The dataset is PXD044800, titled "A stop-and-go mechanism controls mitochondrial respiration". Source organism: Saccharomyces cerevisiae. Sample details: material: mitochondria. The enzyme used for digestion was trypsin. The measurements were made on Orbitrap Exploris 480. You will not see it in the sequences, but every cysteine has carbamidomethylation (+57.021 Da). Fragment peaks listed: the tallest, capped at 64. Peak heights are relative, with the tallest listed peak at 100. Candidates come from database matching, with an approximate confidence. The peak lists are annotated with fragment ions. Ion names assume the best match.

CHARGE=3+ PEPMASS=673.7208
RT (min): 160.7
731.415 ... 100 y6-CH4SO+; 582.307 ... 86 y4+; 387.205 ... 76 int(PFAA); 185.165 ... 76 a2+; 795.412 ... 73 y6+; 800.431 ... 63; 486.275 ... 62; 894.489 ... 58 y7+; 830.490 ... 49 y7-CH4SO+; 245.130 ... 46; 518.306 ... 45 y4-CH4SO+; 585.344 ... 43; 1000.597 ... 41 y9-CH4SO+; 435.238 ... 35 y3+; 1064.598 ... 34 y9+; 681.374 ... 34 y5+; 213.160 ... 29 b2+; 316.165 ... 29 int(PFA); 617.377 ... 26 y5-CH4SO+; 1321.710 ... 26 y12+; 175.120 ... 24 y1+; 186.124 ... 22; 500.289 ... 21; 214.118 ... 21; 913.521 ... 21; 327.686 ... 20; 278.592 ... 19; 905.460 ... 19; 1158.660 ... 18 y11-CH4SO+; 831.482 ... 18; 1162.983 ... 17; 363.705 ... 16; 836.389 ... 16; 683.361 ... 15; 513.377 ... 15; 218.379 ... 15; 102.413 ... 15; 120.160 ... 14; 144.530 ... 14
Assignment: LVPFAAVVSAGIVNVFLM[+15.9949]R [high, 99%]
Theoretical neutral mass: 2018.1387 Da; Precursor error: +0.9 ppm; Share of listed intensity explained: 63%; Bond coverage: 9 of 18; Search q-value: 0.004; Protein: Sideroflexin FSF1 (FSF1, Q12029); Protein positions: 184-202; Taxon: Saccharomyces cerevisiae; Observed mass: 2018.141 Da; Residues the ladder does not order: L1-V2, P3-V7, V8-A10, G11-I12, L17-M18